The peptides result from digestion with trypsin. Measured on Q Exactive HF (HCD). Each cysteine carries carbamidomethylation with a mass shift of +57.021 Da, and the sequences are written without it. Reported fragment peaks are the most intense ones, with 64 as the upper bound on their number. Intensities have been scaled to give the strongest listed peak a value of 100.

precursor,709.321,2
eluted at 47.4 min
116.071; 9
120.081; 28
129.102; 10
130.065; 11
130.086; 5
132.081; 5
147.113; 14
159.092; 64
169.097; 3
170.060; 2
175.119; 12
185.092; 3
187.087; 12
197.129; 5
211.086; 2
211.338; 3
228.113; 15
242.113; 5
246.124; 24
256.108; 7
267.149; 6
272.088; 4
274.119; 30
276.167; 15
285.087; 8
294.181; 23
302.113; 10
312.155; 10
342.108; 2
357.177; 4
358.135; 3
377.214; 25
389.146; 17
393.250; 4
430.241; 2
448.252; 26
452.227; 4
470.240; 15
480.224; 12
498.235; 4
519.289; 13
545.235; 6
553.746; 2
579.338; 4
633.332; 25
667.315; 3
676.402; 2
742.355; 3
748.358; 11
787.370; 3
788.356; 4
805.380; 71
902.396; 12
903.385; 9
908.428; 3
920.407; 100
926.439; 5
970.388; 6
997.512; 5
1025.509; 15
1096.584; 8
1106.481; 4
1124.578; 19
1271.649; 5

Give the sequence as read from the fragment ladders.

The neutral mass is 1416.627 Da for the 2+ precursor at m/z 709.321.

y series, read from the C-terminus, starting from water plus a proton (19.018):
y1 175.119: +156.101 = R
y2 276.167: +101.048 = T
y3 377.214: +101.047 = T
y4 448.252: +71.038 = A
y5 519.289: +71.037 = A
y6 633.332: +114.043 = N
y7 748.358: +115.026 = D
y8 805.380: +57.022 = G
y9 920.407: +115.027 = D
y10 1106.481: +186.074 = W
End of the y ladder to MH+: 311.15 = a gap of unknown composition

The b series is read from the N-terminus and starts from a proton (1.007):
b 312.155: +311.148 = a gap of unknown composition
b 498.235: +186.080 = W
b 970.388: +472.153 = a gap of unknown composition

The steps fix [311.148]WDGDNAATTR, where a mass stands for residues that they leave open.

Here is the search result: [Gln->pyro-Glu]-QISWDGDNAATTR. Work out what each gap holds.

311.148 Da is [Gln->pyro-Glu]-QIS, whose residues add up to 311.148.
Its calculated mass is 1416.627 Da, and the precursor gives 1416.627.

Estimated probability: 99%
Peak annotations: 175.12 y1, 276.17 y2, 377.21 y3, 448.25 y4, 519.29 y5, 633.33 y6, 748.36 y7, 805.38 y8, 920.41 y9, 1106.48 y10, 553.75 y10^2+, 312.16 b3, 498.24 b4, 970.39 b9, 430.24 y4-H2O, 787.37 y8-H2O, 788.36 y8-NH3, 902.40 y9-H2O, 903.39 y9-NH3, 545.24 y10-NH3^2+, 480.22 b4-H2O, 197.13 a2, 470.24 a4, 246.12 int(SW-CO), 256.11 int(SW-H2O), 274.12 int(SW), 302.11 int(WD), 358.14 int(GDNA), 389.15 int(SWD), 159.09 imm. W